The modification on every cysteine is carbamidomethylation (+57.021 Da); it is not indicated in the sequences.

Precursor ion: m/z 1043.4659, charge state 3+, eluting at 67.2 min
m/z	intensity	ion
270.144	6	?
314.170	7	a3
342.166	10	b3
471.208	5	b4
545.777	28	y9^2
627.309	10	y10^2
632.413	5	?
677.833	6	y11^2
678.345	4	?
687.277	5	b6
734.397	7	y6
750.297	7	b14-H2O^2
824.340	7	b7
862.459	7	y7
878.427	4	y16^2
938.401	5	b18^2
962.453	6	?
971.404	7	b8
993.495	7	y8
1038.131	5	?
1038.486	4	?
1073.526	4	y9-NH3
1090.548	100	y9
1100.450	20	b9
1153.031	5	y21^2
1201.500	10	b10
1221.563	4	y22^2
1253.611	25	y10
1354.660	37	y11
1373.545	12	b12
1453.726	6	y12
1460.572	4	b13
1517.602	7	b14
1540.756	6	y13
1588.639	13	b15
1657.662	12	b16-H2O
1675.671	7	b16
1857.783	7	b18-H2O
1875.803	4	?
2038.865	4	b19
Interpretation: [Acetyl]-ADIEDTHFETGDSGASVTYPMQCSALRK [confident, 99%]
Mods: acetylation on the N-terminus
Elemental formula: C131H202N36O49S2
Mass error: -3.3 ppm
Protein: Eukaryotic translation initiation factor 5A (100115070, K7IUS7)
Order taken from the database: A1-I3, D5-T6, G11-D12, C23-K28

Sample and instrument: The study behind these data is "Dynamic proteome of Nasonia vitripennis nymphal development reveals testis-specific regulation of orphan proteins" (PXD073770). Species: Nasonia vitripennis. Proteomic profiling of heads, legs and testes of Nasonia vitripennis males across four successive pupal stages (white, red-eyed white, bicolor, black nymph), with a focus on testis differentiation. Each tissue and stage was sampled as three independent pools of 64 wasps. Protein cleavage by trypsin. The measurements were made on Q Exactive HF.